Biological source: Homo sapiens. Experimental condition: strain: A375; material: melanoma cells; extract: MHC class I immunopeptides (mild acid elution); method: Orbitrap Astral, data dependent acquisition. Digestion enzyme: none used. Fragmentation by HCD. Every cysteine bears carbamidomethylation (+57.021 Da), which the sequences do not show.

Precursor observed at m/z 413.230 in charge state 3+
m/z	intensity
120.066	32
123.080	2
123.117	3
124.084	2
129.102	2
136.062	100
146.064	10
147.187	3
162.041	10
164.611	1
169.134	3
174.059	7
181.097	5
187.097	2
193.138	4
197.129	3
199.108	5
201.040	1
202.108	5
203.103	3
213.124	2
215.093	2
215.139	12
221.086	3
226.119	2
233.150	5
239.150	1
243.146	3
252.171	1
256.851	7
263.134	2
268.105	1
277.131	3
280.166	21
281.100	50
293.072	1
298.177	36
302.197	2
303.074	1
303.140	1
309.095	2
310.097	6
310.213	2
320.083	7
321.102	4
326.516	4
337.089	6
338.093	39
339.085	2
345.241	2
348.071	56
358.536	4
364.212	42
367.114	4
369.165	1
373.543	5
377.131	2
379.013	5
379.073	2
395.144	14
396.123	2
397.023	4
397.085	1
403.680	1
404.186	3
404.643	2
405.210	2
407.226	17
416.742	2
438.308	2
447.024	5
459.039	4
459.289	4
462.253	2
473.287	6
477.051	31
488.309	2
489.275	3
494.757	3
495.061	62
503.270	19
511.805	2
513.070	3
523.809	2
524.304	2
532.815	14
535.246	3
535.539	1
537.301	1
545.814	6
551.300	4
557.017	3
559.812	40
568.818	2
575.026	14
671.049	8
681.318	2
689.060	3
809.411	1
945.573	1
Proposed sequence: [+42.0106]-MNKHQKPVLT
Confidence: 99%
Matched intensity: 21%; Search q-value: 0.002; Protein match: eIF5-mimic protein 1 (BZW2, Q9Y6E2); Protein positions: 1-10; Protein's organism: Homo sapiens; Neutral mass: 1236.668 Da
Annotated peaks: y(1)+ (120.066); y(2)+ (233.150); y(9)++ (532.815); b(1)+ (174.059); b(4)++ (277.131); b(5)+ (681.318); b(6)+ (809.411); b(6)++ (405.210); b(8)++ (503.270); b(9)++ (559.812); y(2)-H2O+ (215.139); y(9)-H2O++ (523.809); y(9)-NH3++ (524.304); b(4)-H2O+ (535.246); b(8)-NH3++ (494.757); b(9)-NH3++ (551.300); a(1)+ (146.064); parent-H2O+++ (407.226); internal-PVL (310.213); internal-KPVL (438.308)